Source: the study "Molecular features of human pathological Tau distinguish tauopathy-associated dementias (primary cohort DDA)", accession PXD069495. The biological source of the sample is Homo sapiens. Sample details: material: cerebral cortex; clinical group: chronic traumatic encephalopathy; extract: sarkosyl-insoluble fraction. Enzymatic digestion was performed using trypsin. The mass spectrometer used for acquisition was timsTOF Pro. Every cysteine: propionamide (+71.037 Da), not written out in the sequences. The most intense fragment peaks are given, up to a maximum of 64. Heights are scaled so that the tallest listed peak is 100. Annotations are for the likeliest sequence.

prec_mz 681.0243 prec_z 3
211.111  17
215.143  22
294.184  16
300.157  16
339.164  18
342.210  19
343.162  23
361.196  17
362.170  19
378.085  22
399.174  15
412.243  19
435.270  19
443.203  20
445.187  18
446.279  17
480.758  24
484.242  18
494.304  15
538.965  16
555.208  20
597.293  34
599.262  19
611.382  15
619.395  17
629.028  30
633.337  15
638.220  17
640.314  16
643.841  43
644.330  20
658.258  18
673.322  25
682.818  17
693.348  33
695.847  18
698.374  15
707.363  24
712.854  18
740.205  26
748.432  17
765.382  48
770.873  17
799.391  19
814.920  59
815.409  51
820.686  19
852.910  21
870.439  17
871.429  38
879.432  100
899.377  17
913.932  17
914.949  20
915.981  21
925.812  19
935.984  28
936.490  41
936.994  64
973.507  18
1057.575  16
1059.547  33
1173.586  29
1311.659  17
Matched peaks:
619.395	y5+
748.432	y6+
1059.547	y8+
1173.586	y9+
643.841	y10++
765.382	y12++
814.920	y13++
879.432	y14++
935.984	y15++
870.439	y14-H2O++
494.304	b5-H2O+
343.162	VEN internal
936.490	y15++ M+1
936.994	y15++ M+2
Candidate: GIIEVENLNHCEFALLR, 0.99
Modifications: only the fixed ones
Elemental formula: C90H145N25O27S
Calculated mass: 2040.0462 Da
Precursor error: +2.4 ppm
Share of listed intensity explained: 34%
Backbone bonds with an ion: 9 of 16
Protein: Neuronal-specific septin-3 (SEPTIN3, Q9UH03)
Protein positions: 285-301
Precursor neutral mass: 2040.051 Da
Order not shown by the fragments: G1-I2, E6-N7, H10-C11, F13-R17